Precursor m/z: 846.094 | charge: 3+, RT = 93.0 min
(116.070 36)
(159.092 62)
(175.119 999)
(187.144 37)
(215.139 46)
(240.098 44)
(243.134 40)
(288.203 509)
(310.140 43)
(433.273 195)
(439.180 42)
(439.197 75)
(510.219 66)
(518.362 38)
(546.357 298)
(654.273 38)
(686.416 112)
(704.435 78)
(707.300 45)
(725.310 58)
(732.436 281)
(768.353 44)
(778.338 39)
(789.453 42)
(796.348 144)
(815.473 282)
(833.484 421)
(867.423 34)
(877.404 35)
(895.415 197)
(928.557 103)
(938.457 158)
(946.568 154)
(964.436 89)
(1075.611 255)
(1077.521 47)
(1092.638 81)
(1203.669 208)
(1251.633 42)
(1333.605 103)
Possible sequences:
1) (+304.21)-QIWTLEQPPDEAGSAAVC(+47.98)LR - 0.90
Bonds covered: 10 of 19 | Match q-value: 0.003 | Protein: Fascin (Fscn1, P85845) | Protein positions: 44-63 | Taxon: Rattus norvegicus | Precursor neutral mass: 2535.260 Da
Annotation: {"159.09": "immonium W", "175.12": "y1", "187.14": "int(TL-CO)", "215.14": "int(TL)", "243.13": "int(LE)", "288.20": "y2", "310.14": "int(PPD)", "433.27": "b1", "439.18": "int(PPDE)", "439.20": "y3", "510.22": "int(PPDEA)", "518.36": "a2", "546.36": "b2", "704.44": "a3", "732.44": "b3", "815.47": "b4-H2O", "833.48": "b4", "928.56": "b5-H2O", "946.57": "b5", "1075.61": "b6", "1203.67": "b7", "1333.61": "y13"}

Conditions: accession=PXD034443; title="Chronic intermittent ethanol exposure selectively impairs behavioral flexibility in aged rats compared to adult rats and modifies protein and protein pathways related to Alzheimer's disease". The sample was taken from Rattus norvegicus. The sample: material: hippocampus; time: aged (70 weeks old at start); tmt mix: ethanol gavage and water gavage rats; fraction: 21. Peptides were generated by digestion with trypsin. MS instrument: Q Exactive HF.